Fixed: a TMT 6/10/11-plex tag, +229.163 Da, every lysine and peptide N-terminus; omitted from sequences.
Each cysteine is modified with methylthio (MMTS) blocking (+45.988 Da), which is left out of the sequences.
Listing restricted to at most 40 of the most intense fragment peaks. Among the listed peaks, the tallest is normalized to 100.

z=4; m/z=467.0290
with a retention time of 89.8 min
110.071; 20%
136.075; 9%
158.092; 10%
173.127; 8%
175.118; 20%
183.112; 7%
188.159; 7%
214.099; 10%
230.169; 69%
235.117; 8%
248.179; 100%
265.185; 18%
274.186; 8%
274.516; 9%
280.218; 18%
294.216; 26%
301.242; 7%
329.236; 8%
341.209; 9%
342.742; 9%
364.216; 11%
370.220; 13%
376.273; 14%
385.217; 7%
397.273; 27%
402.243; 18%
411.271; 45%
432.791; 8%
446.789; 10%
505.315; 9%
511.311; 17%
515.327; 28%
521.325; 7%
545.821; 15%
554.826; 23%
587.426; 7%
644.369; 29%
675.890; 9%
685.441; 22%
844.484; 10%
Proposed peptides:
1) KPHAESLELQVR [very strong, 99%]
Chemical formula: C77[13C]8H143N21[15N]2O23
Monoisotopic mass: 1864.0936 Da
Precursor mass error: -3.6 ppm
Bonds covered: 11 of 11
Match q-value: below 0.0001
Observed mass: 1864.087 Da
Order not shown by the fragments: none
Interpreted peaks:
| m/z | ion |
|---|---|
| 110.07 | immonium H |
| 158.09 | y1-NH3 |
| 175.12 | y1 |
| 230.17 | whole tag |
| 235.12 | int. PH |
| 274.19 | y2 |
| 274.52 | b3^3 |
| 294.22 | b1^2 |
| 341.21 | b5^3 |
| 342.74 | b2^2 |
| 370.22 | b6^3 |
| 385.22 | y3-NH3 |
| 402.24 | y3 |
| 411.27 | b3^2 |
| 446.79 | b4^2 |
| 511.31 | b5^2 |
| 515.33 | y4 |
| 545.82 | b6-H2O^2 |
| 554.83 | b6^2 |
| 587.43 | b1 |
| 644.37 | y5 |
| 675.89 | b8^2 |
| 844.48 | y7 |

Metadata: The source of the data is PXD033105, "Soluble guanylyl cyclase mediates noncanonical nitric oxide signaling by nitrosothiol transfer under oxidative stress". The study covers Mus musculus and Rattus norvegicus. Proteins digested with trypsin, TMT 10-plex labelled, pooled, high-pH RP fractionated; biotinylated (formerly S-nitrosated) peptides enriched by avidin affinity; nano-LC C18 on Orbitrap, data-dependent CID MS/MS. The proteins were cleaved with trypsin. Tandem mass spectra were obtained on Q Exactive HF.